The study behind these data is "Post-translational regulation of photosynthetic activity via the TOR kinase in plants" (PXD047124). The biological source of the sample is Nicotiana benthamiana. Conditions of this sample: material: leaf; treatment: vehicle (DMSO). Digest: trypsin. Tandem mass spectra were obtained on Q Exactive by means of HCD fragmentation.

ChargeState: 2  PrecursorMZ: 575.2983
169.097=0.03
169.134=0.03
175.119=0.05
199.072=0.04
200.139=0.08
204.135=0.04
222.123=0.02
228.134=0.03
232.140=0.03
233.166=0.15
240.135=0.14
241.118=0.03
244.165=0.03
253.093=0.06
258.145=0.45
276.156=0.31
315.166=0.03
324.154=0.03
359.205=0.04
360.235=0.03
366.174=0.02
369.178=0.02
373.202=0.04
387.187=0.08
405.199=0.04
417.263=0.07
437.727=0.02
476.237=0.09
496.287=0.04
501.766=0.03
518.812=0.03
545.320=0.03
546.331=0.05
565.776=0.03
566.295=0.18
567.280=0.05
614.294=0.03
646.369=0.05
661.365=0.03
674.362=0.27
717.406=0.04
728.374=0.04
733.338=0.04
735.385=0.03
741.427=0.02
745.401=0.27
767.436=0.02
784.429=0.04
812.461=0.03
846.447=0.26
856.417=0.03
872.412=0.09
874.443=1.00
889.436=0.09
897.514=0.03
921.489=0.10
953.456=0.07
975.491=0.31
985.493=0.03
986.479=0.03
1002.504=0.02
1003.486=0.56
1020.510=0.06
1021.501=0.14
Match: FIRQEAEEK
Confidence in the match: 0.99
PTMs: none | Theoretical neutral mass: 1148.5826 Da | Explained intensity: 73% | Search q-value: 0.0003 | Neutral mass: 1148.582 Da
Peak annotations:
| m/z | ion |
|---|---|
| 233.166 | a(2) |
| 258.145 | y(2)-H2O |
| 276.156 | y(2) |
| 373.202 | b(6)++ |
| 387.187 | y(3)-H2O |
| 405.199 | y(3) |
| 417.263 | b(3) |
| 437.727 | b(7)++ |
| 476.237 | y(4) |
| 501.766 | y(8)++ |
| 545.320 | b(4) |
| 566.295 | parent-H2O++ |
| 646.369 | a(5) |
| 674.362 | b(5) |
| 717.406 | a(6) |
| 728.374 | b(6)-NH3 |
| 733.338 | y(6) |
| 745.401 | b(6) |
| 846.447 | a(7) |
| 872.412 | y(7)-NH3 |
| 874.443 | b(7) |
| 889.436 | y(7) |
| 975.491 | a(8) |
| 1003.486 | b(8) |